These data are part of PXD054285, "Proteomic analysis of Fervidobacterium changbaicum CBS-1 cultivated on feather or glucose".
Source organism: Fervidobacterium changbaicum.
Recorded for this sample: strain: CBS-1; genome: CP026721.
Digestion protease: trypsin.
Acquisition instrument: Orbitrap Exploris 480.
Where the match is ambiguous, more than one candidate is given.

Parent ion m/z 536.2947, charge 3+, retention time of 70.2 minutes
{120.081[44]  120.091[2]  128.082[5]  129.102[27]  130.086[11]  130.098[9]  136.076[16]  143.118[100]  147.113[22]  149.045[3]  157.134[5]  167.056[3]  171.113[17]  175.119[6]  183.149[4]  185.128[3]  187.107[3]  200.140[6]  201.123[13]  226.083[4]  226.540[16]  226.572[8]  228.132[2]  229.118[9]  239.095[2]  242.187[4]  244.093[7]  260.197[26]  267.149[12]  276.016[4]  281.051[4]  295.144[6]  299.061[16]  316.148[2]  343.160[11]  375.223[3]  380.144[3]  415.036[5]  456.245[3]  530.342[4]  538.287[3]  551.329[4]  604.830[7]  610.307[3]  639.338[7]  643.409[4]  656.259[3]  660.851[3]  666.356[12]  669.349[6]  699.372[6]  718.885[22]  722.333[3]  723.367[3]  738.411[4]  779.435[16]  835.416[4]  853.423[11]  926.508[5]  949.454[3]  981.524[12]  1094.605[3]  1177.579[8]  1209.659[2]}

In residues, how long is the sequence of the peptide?
It has 14 residues.

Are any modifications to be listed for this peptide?
Modifications to report: none.

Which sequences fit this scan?
GIVENLKDVTYDIK, probability 0.99

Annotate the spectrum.
a2 = 143.118 | y1-H2O = 129.102 | y2 = 260.197 | y12++ = 718.885 | y1 = 147.113 | b2 = 171.113 | imm. Y = 136.076 | int. VT = 201.123 | y8 = 981.524 | y7 = 853.423 | int. VEN = 343.160 | y1-NH3 = 130.086 | int. VE = 229.118 | y5 = 639.338 | int. EN = 244.093 | y10++ = 604.830 | y11++ = 669.349 | int. NL-CO = 200.140 | y6 = 738.411 | y7-H2O = 835.416 | int. EN-H2O = 226.083 | a3 = 242.187 | y9 = 1094.605 | y3 = 375.223 | int. TYD = 380.144 | int. IVEN = 456.245 | y4 = 538.287 | int. DVT = 316.148 | int. NL = 228.132

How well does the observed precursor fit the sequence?
The calculated m/z is 536.2944, so the error is +0.5 ppm.

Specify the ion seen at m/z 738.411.
mz=738.411; ion=y6; description=the last 6 residues (VTYDIK), charge 1+

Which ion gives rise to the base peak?
mz=143.118; ion=a2; description=the first 2 residues (GI), charge 1+, minus CO

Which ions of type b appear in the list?
b2.